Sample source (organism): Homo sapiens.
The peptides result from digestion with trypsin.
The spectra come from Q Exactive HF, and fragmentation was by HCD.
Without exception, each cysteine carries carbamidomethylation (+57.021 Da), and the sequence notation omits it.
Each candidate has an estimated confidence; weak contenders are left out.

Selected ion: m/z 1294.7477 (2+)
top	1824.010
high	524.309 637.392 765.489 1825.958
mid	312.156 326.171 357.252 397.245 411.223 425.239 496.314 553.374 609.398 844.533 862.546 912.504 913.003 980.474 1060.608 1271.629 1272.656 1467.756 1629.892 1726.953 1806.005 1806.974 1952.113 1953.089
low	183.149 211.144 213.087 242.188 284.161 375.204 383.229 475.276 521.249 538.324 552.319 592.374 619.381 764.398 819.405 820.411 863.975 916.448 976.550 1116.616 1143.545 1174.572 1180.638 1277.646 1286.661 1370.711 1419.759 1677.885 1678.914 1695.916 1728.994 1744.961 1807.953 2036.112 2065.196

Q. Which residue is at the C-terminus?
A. K, that is, lysine.

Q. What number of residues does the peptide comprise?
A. Residues: 23.

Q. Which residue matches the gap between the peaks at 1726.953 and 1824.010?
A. gap=97.057; residue=proline (P); residue mass=97.053

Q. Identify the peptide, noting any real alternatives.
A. LPDVVLKPPPLFPDTDYKPVPLK - very strong

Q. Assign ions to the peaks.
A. a2 at 183.149; b2 at 211.144; internal PD at 213.087; y2-H2O at 242.188; internal PDV at 312.156; b3 at 326.171; y3 at 357.252; a4 at 397.245; internal PDVV at 411.223; b4 at 425.239; a5 at 496.314; b5 at 524.309; internal PPPLF at 552.319; y5 at 553.374; a6 at 609.398; b6-H2O at 619.381; b6 at 637.392; b7 at 765.489; y7 at 844.533; b8 at 862.546; y15²⁺ at 863.975; y16²⁺ at 912.504; y16²⁺ M+1 at 913.003; y17²⁺ at 976.550; y9 at 1060.608; b20²⁺ at 1116.616; y12 at 1419.759; y14 at 1629.892; y15 at 1726.953; b16 at 1744.961; y16-H2O at 1806.005; y16-NH3 at 1806.974; y16 at 1824.010; y17 at 1952.113; b18 at 2036.112; y18 at 2065.196

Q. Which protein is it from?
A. DNA-directed RNA polymerase III subunit RPC7 (POLR3G, O15318), residues 27 to 49.

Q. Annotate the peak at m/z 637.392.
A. The peak at m/z 637.392 is the ion b6, which here means the first 6 residues (LPDVVL), charge 1+.

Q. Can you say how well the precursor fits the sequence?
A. Theory gives m/z 1294.7406; the error is then +5.5 ppm.

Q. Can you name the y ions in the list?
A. y3, y5, y7, y9, y12, y14, y15, y16, y17 and y18.